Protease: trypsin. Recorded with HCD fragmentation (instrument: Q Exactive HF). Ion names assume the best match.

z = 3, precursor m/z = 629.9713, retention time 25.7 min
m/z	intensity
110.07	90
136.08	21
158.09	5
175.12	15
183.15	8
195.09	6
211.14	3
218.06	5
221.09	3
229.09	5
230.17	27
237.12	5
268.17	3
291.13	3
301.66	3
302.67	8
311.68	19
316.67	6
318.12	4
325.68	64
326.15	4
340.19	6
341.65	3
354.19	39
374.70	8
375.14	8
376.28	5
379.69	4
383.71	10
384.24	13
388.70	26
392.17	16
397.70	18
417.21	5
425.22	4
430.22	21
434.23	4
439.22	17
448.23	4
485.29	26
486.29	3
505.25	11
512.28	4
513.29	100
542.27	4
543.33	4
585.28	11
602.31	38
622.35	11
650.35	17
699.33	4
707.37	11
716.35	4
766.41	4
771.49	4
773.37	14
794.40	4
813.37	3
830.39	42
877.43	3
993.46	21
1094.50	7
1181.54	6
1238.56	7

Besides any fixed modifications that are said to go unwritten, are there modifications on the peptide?
Yes, record a TMT 6/10/11-plex tag on the N-terminus and carbamidomethylation on C15.

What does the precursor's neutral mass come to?
Applying (m/z − 1.00728) × 3 yields 1886.892 Da.

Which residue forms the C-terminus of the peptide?
R = arginine.

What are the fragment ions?
y1 +R 175.12
y3 +GC[Carbamidomethyl] 392.17
y4 +L 505.25
y5 +P 602.31
y5²⁺ 301.66
y6 +N 716.35
y7 +G 773.37
y8 +G 830.39
y9 +Y 993.46
y10 +T 1094.50
y11 +S 1181.54
y12 +G 1238.56
b2 +[TMT6plex]-PG 384.24
b3 +E 513.29
b4 +H 650.35
b4²⁺ 325.68
b5 +G 707.37
b5²⁺ 354.19
b6 +S 794.40
b6²⁺ 397.70
b7²⁺ +T 448.23
y1-NH3 158.09
y2-NH3 318.12
y3-NH3 375.14
y5-NH3 585.28
y6-NH3 699.33
y8-NH3 813.37
b4-H2O²⁺ 316.67
b6-H2O²⁺ 388.70
b7-H2O 877.43
b7-H2O²⁺ 439.22
a3 485.29
a4 622.35
a6 766.41
internal PL-CO 183.15
internal HG 195.09
internal PL 211.14
internal GC[Carbamidomethyl] 218.06
internal YG 221.09
internal GGN 229.09
internal PLG 268.17
internal GGNP 326.15
H immonium 110.07
Y immonium 136.08
tag ion 230.17

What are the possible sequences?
{"[TMT6plex]-PGEHGSTYGGNPLGC[Carbamidomethyl]R": "99%"}

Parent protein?
Ornithine aminotransferase, mitochondrial (OAT, P04181), residues 316 to 331.